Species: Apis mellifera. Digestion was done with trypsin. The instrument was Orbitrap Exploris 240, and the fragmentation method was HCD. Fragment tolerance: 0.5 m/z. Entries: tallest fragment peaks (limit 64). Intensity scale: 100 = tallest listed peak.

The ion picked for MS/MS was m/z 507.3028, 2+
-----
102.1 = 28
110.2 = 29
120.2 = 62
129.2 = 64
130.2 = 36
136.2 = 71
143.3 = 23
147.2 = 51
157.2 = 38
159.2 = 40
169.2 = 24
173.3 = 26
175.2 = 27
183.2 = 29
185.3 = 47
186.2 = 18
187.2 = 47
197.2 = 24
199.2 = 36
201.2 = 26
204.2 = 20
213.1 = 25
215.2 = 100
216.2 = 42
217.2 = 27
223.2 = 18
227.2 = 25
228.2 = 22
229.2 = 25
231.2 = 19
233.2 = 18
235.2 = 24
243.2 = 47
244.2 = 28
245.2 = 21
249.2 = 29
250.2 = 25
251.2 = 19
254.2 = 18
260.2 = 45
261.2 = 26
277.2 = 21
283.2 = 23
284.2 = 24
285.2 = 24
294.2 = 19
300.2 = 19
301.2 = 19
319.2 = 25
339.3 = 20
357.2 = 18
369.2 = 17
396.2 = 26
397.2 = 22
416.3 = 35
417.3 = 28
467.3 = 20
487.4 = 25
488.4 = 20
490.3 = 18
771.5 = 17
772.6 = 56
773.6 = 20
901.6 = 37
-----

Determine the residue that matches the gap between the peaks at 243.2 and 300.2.
Observed 57.0, residue mass 57.0, matched to glycine (G).

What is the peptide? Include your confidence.
IEGNLAGVLK
Match probability: 98%

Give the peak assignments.
| m/z | ion |
|---|---|
| 129.2 | y1-18 |
| 147.2 | y1 |
| 215.2 | a2 |
| 243.2 | b2 |
| 260.2 | y2 |
| 300.2 | b3 |
| 396.2 | b4-18 |
| 416.3 | y4 |
| 487.4 | y5 |
| 771.5 | y8 |

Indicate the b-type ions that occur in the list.
b2 and b3.

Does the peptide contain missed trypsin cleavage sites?
No, none.